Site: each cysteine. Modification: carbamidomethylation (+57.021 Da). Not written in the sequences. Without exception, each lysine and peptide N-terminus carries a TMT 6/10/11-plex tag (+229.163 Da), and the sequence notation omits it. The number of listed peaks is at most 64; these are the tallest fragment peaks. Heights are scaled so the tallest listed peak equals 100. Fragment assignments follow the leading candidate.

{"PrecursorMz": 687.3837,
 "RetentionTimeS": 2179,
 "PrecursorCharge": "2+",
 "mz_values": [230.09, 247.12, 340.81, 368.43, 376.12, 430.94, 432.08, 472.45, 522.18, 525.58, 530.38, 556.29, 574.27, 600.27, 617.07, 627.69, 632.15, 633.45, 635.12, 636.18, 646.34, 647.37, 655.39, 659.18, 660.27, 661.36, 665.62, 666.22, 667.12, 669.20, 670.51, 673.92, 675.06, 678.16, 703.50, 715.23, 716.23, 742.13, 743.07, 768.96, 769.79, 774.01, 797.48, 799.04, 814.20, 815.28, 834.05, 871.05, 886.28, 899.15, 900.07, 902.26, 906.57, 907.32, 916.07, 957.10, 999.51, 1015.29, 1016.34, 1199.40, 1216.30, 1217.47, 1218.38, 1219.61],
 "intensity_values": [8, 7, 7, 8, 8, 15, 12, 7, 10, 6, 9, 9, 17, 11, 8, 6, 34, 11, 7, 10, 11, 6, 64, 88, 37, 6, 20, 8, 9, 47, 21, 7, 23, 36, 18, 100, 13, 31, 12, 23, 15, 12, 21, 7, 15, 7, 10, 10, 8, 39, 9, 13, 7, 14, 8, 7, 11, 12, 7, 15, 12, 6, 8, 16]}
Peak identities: 600.27 b3 | 659.18 y6 | 660.27 y6+i | 678.16 p-H2O²⁺ | 715.23 b4 | 716.23 b4+i | 814.20 b5 | 815.28 b5+i | 902.26 y8 | 1015.29 y9 | 1016.34 y9+i | 1199.40 b9
Candidates:
  ELQDVGQSLR - 99%
Backbone bonds with an ion: 6 of 9 | Protein match: Spindle assembly abnormal protein 6 homolog (SASS6, Q6UVJ0) | Position in protein: 428-437 | Species: Homo sapiens

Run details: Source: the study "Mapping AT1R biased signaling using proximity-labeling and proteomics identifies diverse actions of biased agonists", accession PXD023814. Origin (species): Homo sapiens. The sample: material: cells (streptavidin-enriched proximity-labeled proteins); genotype: doxycycline-inducible AT1R-APEX overexpression; extract: biotin-streptavidin enrichment; method: TMT multiplexed labeling, Orbitrap. The protease here was trypsin. The experiment used CID for fragmentation. Expect fragment mass errors of up to 0.5 m/z.